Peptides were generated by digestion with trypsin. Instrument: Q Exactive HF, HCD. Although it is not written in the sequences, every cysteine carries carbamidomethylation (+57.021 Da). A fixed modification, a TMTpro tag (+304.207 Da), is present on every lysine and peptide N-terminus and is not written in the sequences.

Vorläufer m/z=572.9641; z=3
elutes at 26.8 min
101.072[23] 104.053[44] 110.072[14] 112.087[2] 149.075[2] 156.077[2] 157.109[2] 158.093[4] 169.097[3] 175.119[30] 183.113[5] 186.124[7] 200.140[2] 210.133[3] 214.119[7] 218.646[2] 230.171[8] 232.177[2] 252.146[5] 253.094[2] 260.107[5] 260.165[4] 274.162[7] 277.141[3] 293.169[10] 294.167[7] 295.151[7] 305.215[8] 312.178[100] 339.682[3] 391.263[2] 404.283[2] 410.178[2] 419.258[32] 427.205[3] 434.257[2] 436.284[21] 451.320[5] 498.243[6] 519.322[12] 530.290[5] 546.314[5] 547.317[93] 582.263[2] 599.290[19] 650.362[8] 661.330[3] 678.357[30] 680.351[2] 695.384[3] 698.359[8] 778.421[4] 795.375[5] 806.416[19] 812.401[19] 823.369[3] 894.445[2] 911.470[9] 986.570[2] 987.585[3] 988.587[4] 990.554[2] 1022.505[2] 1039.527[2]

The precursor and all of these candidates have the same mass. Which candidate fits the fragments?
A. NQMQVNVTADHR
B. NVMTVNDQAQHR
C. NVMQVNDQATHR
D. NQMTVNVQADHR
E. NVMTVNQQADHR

A, that is, NQMQVNVTADHR. b and y ions that find a matching peak: 13 for A, 3 for B, 4 for C, 8 for D and 5 for E.

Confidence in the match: 99%
Fragment assignments: 175.119 y1, 312.178 y2, 427.205 y3, 498.243 y4, 599.290 y5, 698.359 y6, 812.401 y7, 911.470 y8, 1039.527 y9, 419.258 b1, 547.317 b2, 678.357 b3, 806.416 b4, 157.109 y1-H2O, 158.093 y1-NH3, 294.167 y2-H2O, 295.151 y2-NH3, 410.178 y3-NH3, 582.263 y5-NH3, 680.351 y6-H2O, 795.375 y7-NH3, 894.445 y8-NH3, 1022.505 y9-NH3, 530.290 b2-NH3, 661.330 b3-NH3, 391.263 a1, 519.322 a2, 650.362 a3, 778.421 a4, 186.124 internal VN-CO, 214.119 internal VN, 253.094 internal DH, 260.107 internal QM, 101.072 imm Q, 104.053 imm M, 110.072 imm H, 112.087 imm R-NH3, 305.215 intact tag